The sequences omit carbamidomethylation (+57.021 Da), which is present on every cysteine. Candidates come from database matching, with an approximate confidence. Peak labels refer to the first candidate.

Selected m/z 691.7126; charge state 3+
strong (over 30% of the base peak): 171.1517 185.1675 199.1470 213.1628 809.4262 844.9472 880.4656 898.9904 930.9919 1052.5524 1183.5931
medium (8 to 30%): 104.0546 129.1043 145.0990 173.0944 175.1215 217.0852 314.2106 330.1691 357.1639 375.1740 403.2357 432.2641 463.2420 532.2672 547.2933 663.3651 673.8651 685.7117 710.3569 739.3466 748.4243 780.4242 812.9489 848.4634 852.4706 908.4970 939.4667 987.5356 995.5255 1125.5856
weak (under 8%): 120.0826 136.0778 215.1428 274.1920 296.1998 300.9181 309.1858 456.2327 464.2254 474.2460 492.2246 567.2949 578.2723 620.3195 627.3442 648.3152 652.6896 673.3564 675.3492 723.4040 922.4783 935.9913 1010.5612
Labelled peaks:
m/z 175.1215: y1
m/z 403.2357: y3
m/z 673.8651: y11 2+
m/z 723.4040: y12 2+
m/z 780.4242: y13 2+
m/z 844.9472: y14 2+
m/z 880.4656: y15 2+
m/z 930.9919: y16 2+
m/z 213.1628: b2
m/z 314.2106: b3
m/z 987.5356: b9
m/z 748.4243: y13-CH4SO 2+
m/z 812.9489: y14-CH4SO 2+
m/z 848.4634: y15-CH4SO 2+
m/z 898.9904: y16-CH4SO 2+
m/z 922.4783: y16-NH3 2+
m/z 296.1998: b3-H2O
m/z 185.1675: a2
m/z 685.7117: prec-H2O 3+
m/z 330.1691: internal TID
m/z 104.0546: Imm-M
Peptide matches:
#1 VLTAENVM(+15.99)IRPTTIDIDR	high, 99%
Mods: oxidation on M8 | Mass error: +10.8 ppm | Explained intensity: 47% | Backbone bonds with an ion: 9 of 17 | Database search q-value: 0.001 | Taxon: Brochothrix thermosphacta | Measured neutral mass: 2072.116 Da | Order not shown by the fragments: V1-L2, M8-I9, R10-D15, I16-D17
Likely interfering peptide: VVMGSVVYDGSLR (2+, m/z 691.37): b2 199.1470, y4 432.2641, b5 474.2460, y5 547.2933, y6 710.3569, y7 809.4262, y8 908.4970, y9 995.5255, y10 1052.5524, y11 1183.5931

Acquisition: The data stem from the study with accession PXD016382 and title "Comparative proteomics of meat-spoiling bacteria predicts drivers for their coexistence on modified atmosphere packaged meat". Experimental condition: material: bacterial cells; medium: meat simulation medium; time: exponential growth phase. The proteins were cleaved with trypsin. Spectra from Q Exactive HF-X, fragmentation method HCD.